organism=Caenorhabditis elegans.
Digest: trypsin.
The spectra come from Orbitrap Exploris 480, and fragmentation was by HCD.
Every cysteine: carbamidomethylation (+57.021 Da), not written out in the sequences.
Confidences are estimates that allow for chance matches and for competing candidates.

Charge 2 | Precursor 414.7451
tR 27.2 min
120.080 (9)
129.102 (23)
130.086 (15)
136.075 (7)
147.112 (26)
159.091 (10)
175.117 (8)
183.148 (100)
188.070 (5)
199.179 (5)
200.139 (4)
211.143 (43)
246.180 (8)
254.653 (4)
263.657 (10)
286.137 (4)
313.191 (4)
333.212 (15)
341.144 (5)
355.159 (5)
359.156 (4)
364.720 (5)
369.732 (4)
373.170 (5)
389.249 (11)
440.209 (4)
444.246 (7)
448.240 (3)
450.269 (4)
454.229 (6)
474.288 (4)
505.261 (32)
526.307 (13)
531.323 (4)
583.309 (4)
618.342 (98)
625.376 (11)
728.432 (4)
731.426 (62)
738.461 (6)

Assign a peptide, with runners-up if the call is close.
PLLGDSVK
P(correct): 0.99

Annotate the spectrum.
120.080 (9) n/a
129.102 (23) y1-H2O
130.086 (15) y1-NH3
136.075 (7) n/a
147.112 (26) y1
159.091 (10) n/a
175.117 (8) n/a
183.148 (100) a2
188.070 (5) n/a
199.179 (5) n/a
200.139 (4) n/a
211.143 (43) b2
246.180 (8) y2
254.653 (4) n/a
263.657 (10) n/a
286.137 (4) internal LGD
313.191 (4) n/a
333.212 (15) y3
341.144 (5) n/a
355.159 (5) n/a
359.156 (4) internal GDSV
364.720 (5) n/a
369.732 (4) n/a
373.170 (5) internal LGDS
389.249 (11) n/a
440.209 (4) n/a
444.246 (7) n/a
448.240 (3) y4
450.269 (4) n/a
454.229 (6) n/a
474.288 (4) n/a
505.261 (32) y5
526.307 (13) n/a
531.323 (4) n/a
583.309 (4) b6
618.342 (98) y6
625.376 (11) n/a
728.432 (4) n/a
731.426 (62) y7
738.461 (6) n/a

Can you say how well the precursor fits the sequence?
+0.5 ppm, based on a calculated m/z of 414.7449.

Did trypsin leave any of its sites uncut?
None present.

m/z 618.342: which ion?
m/z 618.342 = y6; the last 6 residues (LGDSVK), charge 1+.